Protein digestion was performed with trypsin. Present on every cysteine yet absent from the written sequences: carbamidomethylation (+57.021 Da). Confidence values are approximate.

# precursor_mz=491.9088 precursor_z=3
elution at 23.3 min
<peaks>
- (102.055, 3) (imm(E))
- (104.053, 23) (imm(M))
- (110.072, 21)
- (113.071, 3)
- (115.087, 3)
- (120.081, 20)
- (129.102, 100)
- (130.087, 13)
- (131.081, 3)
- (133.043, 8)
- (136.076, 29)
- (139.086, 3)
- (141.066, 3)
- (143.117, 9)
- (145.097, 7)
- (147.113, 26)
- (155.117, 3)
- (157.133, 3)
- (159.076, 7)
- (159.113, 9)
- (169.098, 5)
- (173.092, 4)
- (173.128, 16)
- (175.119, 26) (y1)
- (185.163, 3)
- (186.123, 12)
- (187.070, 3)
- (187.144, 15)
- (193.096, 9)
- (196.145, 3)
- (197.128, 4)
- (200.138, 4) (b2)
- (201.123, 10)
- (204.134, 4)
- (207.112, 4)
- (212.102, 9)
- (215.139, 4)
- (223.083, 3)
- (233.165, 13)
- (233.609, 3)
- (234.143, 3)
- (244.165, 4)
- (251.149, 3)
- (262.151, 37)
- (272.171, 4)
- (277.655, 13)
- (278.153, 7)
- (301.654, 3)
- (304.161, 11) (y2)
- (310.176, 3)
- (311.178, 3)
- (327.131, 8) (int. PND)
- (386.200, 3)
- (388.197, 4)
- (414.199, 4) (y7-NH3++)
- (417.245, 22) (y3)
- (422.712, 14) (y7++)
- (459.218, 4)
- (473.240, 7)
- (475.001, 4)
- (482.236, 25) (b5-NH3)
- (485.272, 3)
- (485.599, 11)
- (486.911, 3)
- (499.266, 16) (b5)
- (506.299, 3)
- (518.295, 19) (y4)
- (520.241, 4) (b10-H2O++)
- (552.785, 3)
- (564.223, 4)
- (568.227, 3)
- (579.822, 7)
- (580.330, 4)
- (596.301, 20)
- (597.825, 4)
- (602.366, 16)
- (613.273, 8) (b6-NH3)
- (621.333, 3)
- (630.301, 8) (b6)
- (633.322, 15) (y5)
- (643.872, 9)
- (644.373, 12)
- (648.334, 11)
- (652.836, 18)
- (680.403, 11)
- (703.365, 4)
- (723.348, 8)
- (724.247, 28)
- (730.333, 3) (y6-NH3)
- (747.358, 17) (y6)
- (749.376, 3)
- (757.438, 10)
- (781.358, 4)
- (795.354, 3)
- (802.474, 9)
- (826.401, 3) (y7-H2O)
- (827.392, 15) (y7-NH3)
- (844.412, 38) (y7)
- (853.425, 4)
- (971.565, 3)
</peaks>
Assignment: AKANNMPNDTIER (99%)
Mods: none | Formula: C59H100N20O22S | Calculated monoisotopic mass: 1472.7042 Da | Precursor error: +0.3 ppm | Share of listed intensity explained: 29% | Backbone bonds with an ion: 9 of 12